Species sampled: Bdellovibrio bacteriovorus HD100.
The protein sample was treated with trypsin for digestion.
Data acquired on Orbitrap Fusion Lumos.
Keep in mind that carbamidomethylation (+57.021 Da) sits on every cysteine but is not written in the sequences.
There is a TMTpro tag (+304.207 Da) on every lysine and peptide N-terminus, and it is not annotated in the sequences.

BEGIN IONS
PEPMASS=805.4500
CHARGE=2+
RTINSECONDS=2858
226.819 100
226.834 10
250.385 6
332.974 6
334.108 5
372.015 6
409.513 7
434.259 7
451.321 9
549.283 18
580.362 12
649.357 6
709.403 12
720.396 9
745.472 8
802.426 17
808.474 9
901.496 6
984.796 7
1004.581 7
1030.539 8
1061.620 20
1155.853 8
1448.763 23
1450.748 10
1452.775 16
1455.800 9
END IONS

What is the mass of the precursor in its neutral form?
It is 1608.885 Da, since (m/z − 1.00728) × 2 gives that value.

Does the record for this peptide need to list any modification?
Nope.

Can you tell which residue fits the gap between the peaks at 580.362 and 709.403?
A residue mass of 129.043, that of glutamate (E), matches the observed gap of 129.041.

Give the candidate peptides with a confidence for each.
EDGPVVEEK 99%

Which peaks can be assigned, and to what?
* 434.259 = b1
* 451.321 = y1
* 549.283 = b2
* 580.362 = y2
* 709.403 = y3
* 802.426 = b5
* 808.474 = y4
* 901.496 = b6
* 1030.539 = b7
* 1061.620 = y7